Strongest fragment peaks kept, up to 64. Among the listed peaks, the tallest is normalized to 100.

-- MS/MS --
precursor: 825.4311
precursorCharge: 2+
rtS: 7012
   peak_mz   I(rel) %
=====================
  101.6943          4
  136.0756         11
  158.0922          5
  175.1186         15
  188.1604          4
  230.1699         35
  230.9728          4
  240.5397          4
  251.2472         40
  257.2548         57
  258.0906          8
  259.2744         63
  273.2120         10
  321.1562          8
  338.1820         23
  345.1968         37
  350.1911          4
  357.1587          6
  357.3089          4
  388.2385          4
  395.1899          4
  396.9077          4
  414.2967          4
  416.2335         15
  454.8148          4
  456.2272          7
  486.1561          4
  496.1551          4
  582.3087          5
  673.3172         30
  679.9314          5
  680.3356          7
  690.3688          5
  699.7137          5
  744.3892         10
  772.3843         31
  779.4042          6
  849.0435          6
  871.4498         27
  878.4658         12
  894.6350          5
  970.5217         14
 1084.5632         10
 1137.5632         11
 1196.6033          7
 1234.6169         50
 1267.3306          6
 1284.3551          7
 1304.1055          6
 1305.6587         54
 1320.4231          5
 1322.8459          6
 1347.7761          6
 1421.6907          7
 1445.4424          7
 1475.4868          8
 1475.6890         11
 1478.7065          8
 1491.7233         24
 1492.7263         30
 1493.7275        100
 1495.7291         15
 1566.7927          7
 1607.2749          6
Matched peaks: 1305.6587 y11+; 1234.6169 y10+; 345.1968 b1+; 230.1699 whole tag; 772.3843 b5+; 673.3172 b4+; 871.4498 b6+; 338.1820 y2+; 175.1186 y1+; 416.2335 b2+; 970.5217 b7+; 878.4658 y7+; 1137.5632 y9+; 136.0756 imm(Y); 1084.5632 b8+; 744.3892 a5+; 321.1562 y2-NH3+; 680.3356 y5+; 456.2272 internal PC[Carbamidomethyl]VV; 357.1587 internal PC[Carbamidomethyl]V; 779.4042 y6+; 158.0922 y1-NH3+; 388.2385 a2+
Top hit: [TMT6plex]-DAPC[Carbamidomethyl]VVVNVEYR
Probability correct: 0.99
Other possibilities: nothing close
Modified residues: a TMT 6/10/11-plex tag on the N-terminus and carbamidomethylation on C4
Molecular formula: C69[13C]4H117N18[15N]O22S
Error: +1.9 ppm
Backbone bonds with an ion: 10 of 11
From protein: Alpha/beta hydrolase fold-3 domain-containing protein (MGAL_10B028443, A0A8B6FEK5)
Position in protein: 215-226

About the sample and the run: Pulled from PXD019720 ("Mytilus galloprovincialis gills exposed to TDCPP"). The material is from Mytilus galloprovincialis. The enzyme used for digestion was trypsin. Tandem mass spectra were obtained on LTQ Orbitrap Elite.